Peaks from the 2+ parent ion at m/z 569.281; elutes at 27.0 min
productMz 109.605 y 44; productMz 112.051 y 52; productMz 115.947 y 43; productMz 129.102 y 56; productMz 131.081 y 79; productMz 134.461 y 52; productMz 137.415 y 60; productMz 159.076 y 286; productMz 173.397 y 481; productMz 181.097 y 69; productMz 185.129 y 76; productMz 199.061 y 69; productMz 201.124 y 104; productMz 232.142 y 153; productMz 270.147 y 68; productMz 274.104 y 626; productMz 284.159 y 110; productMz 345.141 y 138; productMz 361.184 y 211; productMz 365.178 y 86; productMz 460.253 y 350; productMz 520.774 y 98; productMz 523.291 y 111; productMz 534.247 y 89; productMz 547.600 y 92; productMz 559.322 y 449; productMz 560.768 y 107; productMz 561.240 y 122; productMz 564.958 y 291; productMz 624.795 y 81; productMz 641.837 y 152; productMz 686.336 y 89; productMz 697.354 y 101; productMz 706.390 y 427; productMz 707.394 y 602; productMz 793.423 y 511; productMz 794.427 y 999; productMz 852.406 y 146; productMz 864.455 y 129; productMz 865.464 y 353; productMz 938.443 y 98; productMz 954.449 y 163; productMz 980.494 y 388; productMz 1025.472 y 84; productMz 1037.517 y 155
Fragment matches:
  232.142 y2
  361.184 y3
  460.253 y4
  559.322 y5
  706.390 y6
  793.423 y7
  864.455 y8
  159.076 b2
  274.104 b3
  345.141 b4
  131.081 a2
  560.768 p-NH3++
Assignment: TGDASFVVEGR (0.99)
Modifications: none; Molecular formula: C48H76N14O18; Calculated mass: 1136.5462 Da; Bonds covered: 8 of 10; Taxon: Ferrimicrobium acidiphilum; Measured neutral mass: 1136.547 Da; Residues whose order the peaks leave open: T1-G2, G10-R11

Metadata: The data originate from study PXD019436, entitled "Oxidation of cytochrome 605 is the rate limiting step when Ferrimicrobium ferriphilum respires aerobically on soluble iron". Sample origin: Ferrimicrobium acidiphilum DSM 19497. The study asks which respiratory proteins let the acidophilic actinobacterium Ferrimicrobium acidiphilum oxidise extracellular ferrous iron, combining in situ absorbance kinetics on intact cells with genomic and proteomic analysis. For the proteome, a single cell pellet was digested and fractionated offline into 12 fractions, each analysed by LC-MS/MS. Experimental condition: run type: fraction series; strain: DSM 19497; material: cells; fraction: basic reverse phase fraction 03. The proteins had been digested by trypsin. Peptides were fragmented with HCD and the spectra were recorded on Orbitrap Fusion.